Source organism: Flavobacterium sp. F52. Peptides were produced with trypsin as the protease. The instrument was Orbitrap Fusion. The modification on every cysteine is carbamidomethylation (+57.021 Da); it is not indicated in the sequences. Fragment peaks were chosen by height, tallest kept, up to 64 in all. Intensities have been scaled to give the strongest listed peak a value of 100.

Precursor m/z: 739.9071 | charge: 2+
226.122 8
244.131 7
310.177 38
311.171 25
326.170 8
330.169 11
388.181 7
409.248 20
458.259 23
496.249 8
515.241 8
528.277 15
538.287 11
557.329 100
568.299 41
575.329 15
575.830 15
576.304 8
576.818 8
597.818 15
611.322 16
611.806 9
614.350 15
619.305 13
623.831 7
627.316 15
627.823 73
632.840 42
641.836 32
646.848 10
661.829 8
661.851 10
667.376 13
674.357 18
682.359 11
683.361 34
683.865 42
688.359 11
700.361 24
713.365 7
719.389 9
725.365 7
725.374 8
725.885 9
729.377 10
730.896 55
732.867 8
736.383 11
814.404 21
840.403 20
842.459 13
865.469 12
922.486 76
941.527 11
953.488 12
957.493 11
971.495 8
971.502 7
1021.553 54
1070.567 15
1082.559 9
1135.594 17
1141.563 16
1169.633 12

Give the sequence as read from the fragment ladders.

In neutral form, the 2+ precursor at m/z 739.9071 has a mass of 1477.800 Da.

Reading the y ions from the C-terminus, with water plus a proton (19.018) as the start:
y2 310.177: +291.159 = a gap (could be K + Y, in either order)
y3 409.248: +99.071 = V
y4 538.287: +129.039 = E
y ion 865.469: +327.182 = an unread stretch
y ion 922.486: +57.017 = G
y ion 1021.553: +99.067 = V
From the end of the y ladder to the whole peptide (MH+): 457.25 = an unread stretch

b series from the N-terminal end, starting value H+ (1.007):
b ion 330.169: +329.162 = an unread stretch
b ion 458.259: +128.090 = K
b ion 557.329: +99.070 = V
b ion 614.350: +57.021 = G
b ion 729.377: +115.027 = D
b ion 842.459: +113.082 = L/I
b ion 941.527: +99.068 = V
b ion 1070.567: +129.040 = E
b ion 1169.633: +99.066 = V
Step from the last b ion to MH+ less water: 291.16 = a gap (could be K + Y, in either order)

What the steps support is <329.162>KVGDLVEV<291.159>; they leave the rest open. Leu and Ile weigh the same, so both are written L.

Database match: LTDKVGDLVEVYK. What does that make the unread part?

LTD accounts for the 329.162 gap (calc. 329.159).
YK accounts for the 291.159 gap (calc. 291.158).
Peptide mass: 1477.803 Da (calculated).

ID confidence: 99%
Annotated peaks:
244.131  internal DK
310.177  y2
330.169  b3
409.248  y3
458.259  b4
538.287  y4
557.329  b5
575.329  y10^2+
575.830  y10^2+ 13C
576.818  b11-NH3^2+
614.350  b6
623.831  y11-H2O^2+
632.840  y11^2+
674.357  y12-H2O^2+
683.361  y12^2+
683.865  y12^2+ 13C
729.377  b7
730.896  precursor-H2O^2+
842.459  b8
865.469  y7
922.486  y8
941.527  b9
1021.553  y9
1070.567  b10
1169.633  b11